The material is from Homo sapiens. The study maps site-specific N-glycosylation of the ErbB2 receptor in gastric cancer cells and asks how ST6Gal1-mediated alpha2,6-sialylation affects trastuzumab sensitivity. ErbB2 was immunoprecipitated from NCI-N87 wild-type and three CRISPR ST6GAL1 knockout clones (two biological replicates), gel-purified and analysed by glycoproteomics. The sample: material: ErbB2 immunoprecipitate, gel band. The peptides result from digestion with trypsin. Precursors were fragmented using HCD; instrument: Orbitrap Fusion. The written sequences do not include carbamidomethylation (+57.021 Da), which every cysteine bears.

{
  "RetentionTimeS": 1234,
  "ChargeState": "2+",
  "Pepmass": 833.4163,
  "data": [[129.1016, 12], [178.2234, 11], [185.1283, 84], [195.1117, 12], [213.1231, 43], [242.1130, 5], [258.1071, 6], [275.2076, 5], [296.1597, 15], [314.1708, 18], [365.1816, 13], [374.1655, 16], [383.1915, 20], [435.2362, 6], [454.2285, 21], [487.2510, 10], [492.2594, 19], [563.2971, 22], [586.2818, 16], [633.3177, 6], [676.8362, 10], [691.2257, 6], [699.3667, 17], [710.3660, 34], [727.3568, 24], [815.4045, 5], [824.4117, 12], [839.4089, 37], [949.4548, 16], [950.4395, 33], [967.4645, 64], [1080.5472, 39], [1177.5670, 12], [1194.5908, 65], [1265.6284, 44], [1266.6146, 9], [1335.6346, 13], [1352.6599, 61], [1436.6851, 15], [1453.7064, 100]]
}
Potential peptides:
1. [+42.0106]-AVTSANIQEFAGCKK: 85%
Formula: C71H116N20O24S
Monoisotopic mass: 1664.8192 Da
Precursor error: -0.7 ppm
Matched intensity: 94%
Cleavages seen: 12 of 14
Taxon: Homo sapiens
Observed mass: 1664.818 Da
Order not fixed by the main ion series: A1-V2
Fragment matches:
y2	275.2076
y3	435.2362
y4	492.2594
y5	563.2971
y6	710.3660
y7	839.4089
y8	967.4645
y9	1080.5472
y10	1194.5908
y11	1265.6284
y11^2	633.3177
y12	1352.6599
y12^2	676.8362
y13	1453.7064
y13^2	727.3568
b2	213.1231
b3	314.1708
b6	586.2818
b7	699.3667
y1-H2O	129.1016
y8-H2O	949.4548
y8-NH3	950.4395
y10-NH3	1177.5670
y12-NH3	1335.6346
y13-NH3	1436.6851
b2-H2O	195.1117
b3-H2O	296.1597
b4-H2O	383.1915
b5-H2O	454.2285
a2	185.1283
precursor-H2O^2	824.4117
QE internal	258.1071
TSAN internal	374.1655